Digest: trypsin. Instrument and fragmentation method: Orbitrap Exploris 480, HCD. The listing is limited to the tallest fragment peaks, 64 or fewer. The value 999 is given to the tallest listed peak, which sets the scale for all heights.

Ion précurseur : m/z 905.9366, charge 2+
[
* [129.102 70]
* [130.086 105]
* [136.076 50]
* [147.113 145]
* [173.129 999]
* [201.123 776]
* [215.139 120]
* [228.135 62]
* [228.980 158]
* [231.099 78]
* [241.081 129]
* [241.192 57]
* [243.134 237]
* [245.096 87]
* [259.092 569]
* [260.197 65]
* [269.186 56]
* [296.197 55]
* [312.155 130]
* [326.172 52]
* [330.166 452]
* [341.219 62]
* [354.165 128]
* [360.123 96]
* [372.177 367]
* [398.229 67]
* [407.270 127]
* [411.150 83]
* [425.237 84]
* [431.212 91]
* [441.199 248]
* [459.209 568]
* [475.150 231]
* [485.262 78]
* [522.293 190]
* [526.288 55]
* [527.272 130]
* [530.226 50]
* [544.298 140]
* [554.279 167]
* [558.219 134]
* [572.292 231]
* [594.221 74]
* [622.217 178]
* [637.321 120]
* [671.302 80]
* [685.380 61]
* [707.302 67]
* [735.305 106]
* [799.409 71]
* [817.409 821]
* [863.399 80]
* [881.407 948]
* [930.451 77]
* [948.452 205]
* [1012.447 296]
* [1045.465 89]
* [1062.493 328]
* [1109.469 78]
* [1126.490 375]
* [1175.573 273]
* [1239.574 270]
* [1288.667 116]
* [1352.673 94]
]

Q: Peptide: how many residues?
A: Residue count: 15.

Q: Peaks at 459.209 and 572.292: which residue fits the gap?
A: Subtraction gives 113.083, which matches the residue mass of leucine or isoleucine (L/I) (113.084).

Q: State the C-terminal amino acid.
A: Lysine, written K.

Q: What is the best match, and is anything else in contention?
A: {"SLEELLNMPM[+15.9949]DDFIK": "99%"}

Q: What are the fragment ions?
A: {"147.113": "y1", "260.197": "y2", "407.270": "y3", "522.293": "y4", "637.321": "y5", "881.407": "y7", "1012.447": "y8", "1126.490": "y9", "1239.574": "y10", "201.123": "b2", "330.166": "b3", "459.209": "b4", "572.292": "b5", "685.380": "b6", "930.451": "b8", "129.102": "y1-H2O", "130.086": "y1-NH3", "817.409": "y7-CH4SO", "863.399": "y7-H2O", "948.452": "y8-CH4SO", "1062.493": "y9-CH4SO", "1109.469": "y9-NH3", "1175.573": "y10-CH4SO", "1288.667": "y11-CH4SO", "312.155": "b3-H2O", "554.279": "b5-H2O", "173.129": "a2", "431.212": "a4", "544.298": "a5", "215.139": "LE-CO internal", "228.135": "LN internal", "231.099": "EE-CO internal", "241.081": "EE-H2O internal", "243.134": "LE internal", "245.096": "PM[+15.9949] internal", "259.092": "EE internal", "341.219": "LLN internal", "354.165": "LEE-H2O internal", "360.123": "PM[+15.9949]D internal", "372.177": "LEE internal", "475.150": "PM[+15.9949]DD internal", "485.262": "LEEL internal", "622.217": "PM[+15.9949]DDF internal", "735.305": "PM[+15.9949]DDFI internal"}

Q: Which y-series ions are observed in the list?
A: y1, y2, y3, y4, y5, y7, y8, y9 and y10.

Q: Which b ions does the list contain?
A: b2, b3, b4, b5, b6 and b8.